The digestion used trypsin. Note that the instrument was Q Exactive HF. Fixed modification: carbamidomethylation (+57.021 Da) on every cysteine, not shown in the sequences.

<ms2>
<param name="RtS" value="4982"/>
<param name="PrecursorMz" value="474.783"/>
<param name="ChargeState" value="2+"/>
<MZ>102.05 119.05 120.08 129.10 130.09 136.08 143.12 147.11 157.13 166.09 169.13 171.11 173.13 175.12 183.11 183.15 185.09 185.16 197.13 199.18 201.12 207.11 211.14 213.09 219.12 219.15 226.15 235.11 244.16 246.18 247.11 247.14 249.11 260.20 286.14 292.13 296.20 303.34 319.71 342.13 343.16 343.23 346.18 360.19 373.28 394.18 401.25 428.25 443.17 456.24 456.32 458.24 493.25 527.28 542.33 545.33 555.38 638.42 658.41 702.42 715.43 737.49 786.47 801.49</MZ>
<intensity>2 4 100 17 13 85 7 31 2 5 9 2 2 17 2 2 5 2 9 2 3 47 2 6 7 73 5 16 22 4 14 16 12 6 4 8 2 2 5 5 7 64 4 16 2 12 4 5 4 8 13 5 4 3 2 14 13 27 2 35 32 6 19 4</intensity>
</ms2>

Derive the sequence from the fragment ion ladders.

Converting the precursor at m/z 474.783 (2+) to neutral mass gives 947.551 Da.

The y series is read from the C-terminus and starts from water plus a proton (19.018):
y1 147.11: +128.09 = K
y2 246.18: +99.07 = V
y3 343.23: +97.05 = P
y4 456.32: +113.09 = L/I
y5 555.38: +99.06 = V
y6 702.42: +147.04 = M(+15.99)
y7 801.49: +99.07 = V
Subtracting the last y ion from MH+: 147.07 = F

b ions read from the N-terminal end; the starting point is a proton (1.007):
b2 247.14: +246.13 = a gap that could be F + V
b3 394.18: +147.04 = M(+15.99)
b4 493.25: +99.07 = V

We match the spectrum to FVM[+15.9949]VLPVK, calculated mass 947.551 Da. The masses do not tell L from I, so that choice is not read from the ladders.

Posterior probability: 0.99
Fragment matches: 120.08 imm. F | 129.10 y(1)-18 | 130.09 y(1)-17 | 147.11 y(1) | 169.13 internal PV-28 | 183.15 internal LP-28 | 197.13 internal PV | 211.14 internal LP | 219.12 internal VM[+15.9949]-28 | 219.15 a(2) | 246.18 y(2) | 247.11 internal VM[+15.9949] | 247.14 b(2) | 343.23 y(3) | 346.18 internal VM[+15.9949]V | 360.19 internal M[+15.9949]VL | 394.18 b(3) | 401.25 y(7)^2+ | 456.32 y(4) | 493.25 b(4) | 542.33 b(5)-64 | 555.38 y(5) | 638.42 y(6)-64 | 702.42 y(6) | 737.49 y(7)-64 | 801.49 y(7)
Probable second peptide in the scan: YAGIGDIIK [z=2] - 235.11 b(2) | 260.20 y(2) | 292.13 b(3) | 373.28 y(3) | 545.33 y(5) | 658.41 y(6) | 715.43 y(7) | 786.47 y(8)